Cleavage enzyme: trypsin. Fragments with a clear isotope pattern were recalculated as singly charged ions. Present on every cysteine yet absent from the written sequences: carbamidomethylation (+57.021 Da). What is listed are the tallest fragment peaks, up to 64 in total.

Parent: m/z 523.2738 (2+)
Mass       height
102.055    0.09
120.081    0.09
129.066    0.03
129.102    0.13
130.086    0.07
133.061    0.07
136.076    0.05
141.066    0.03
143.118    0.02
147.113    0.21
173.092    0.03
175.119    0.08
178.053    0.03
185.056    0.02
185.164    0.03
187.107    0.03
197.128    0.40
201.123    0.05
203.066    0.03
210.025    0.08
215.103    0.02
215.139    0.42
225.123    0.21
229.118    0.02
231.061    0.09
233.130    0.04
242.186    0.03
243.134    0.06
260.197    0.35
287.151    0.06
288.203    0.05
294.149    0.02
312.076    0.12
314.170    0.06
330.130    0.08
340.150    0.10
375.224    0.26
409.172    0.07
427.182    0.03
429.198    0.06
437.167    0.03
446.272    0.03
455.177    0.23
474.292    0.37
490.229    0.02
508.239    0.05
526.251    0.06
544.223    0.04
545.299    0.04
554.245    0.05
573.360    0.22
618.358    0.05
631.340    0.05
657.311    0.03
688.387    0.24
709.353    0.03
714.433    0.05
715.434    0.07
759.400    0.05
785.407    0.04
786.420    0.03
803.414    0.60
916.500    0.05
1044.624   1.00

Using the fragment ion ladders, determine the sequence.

The precursor at m/z 523.2738, charge 2+, has a neutral mass of 1044.533 Da.

For the y series, read from the C-terminus and start from water plus a proton (19.018):
y1 147.113: +128.095 = K
y2 260.197: +113.084 = L/I
y3 375.224: +115.027 = D
y4 474.292: +99.068 = V
y5 573.360: +99.068 = V
y6 688.387: +115.027 = D
y7 803.414: +115.027 = D
y8 916.500: +113.086 = L/I
The whole peptide (MH+) lies 129.04 above the last y ion, matching E

ELDDVVDLK is the matched peptide, and its calculated mass is 1044.534 Da. The steps do not tell L from I, so the letters chosen there are not shown by the ladders.

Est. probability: 0.99
Assignments:
102.055 a1
129.102 y1-H2O
130.086 y1-NH3
147.113 y1
187.107 int. DV-CO
201.123 int. LD-CO
203.066 int. DD-CO
215.103 int. DV
215.139 a2
225.123 b2-H2O
229.118 int. LD
231.061 int. DD
242.186 y2-H2O
243.134 b2
260.197 y2
314.170 int. DVV
330.130 int. DDV
340.150 b3-H2O
375.224 y3
429.198 int. DDVV
455.177 b4-H2O
474.292 y4
554.245 b5-H2O
573.360 y5
688.387 y6
785.407 y7-H2O
803.414 y7
916.500 y8